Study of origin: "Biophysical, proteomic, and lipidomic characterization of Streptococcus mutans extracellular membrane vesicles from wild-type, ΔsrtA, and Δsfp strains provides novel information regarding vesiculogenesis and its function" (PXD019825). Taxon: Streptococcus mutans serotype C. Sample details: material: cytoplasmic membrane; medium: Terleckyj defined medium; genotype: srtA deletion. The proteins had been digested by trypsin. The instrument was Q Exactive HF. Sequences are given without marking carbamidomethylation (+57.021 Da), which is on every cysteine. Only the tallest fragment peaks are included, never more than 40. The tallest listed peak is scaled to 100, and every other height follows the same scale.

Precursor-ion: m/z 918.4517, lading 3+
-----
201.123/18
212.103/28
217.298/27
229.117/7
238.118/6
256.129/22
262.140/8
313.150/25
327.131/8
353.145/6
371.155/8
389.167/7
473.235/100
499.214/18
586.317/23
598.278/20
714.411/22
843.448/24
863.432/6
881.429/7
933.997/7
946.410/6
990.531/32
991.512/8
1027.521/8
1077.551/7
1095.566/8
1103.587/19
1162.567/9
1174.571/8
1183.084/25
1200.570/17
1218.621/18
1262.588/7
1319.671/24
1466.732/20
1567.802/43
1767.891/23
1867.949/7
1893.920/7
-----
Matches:
  ATTDPNTGEVTVTFTDIFEKLPNDK	confident, 99%
Mods: none | Elemental formula: C121H189N29O44 | Cleavages seen: 14 of 24 | Source protein: Wall-associated protein (wapA, P11000) | Position in protein: 112-136 | Protein's organism: Streptococcus mutans | Precursor neutral mass: 2752.333 Da | Order not shown by the fragments: A1-D4, P5-N6, T7-E9, T11-V12, D16-I17, P22-N23, D24-K25
Peak labels: 262.140 -> y2 +DK; 473.235 -> y4 +PN; 586.317 -> y5 +L; 714.411 -> y6 +K; 843.448 -> y7 +E; 990.531 -> y8 +F; 1218.621 -> y10 +DI; 1319.671 -> y11 +T; 1466.732 -> y12 +F; 1567.802 -> y13 +T; 1767.891 -> y15 +TV; 933.997 -> y16^2+ +V; 1077.551 -> y19^2+ +TGE; 1183.084 -> y21^2+ +PN; 389.167 -> b4; 1174.571 -> y21-NH3^2+; 256.129 -> b3-H2O; 371.155 -> b4-H2O; 201.123 -> internal VT; 212.103 -> internal PN; 229.117 -> internal EV; 313.150 -> internal PNT; 327.131 -> internal DPN; 499.214 -> internal PNTGE; 598.278 -> internal PNTGEV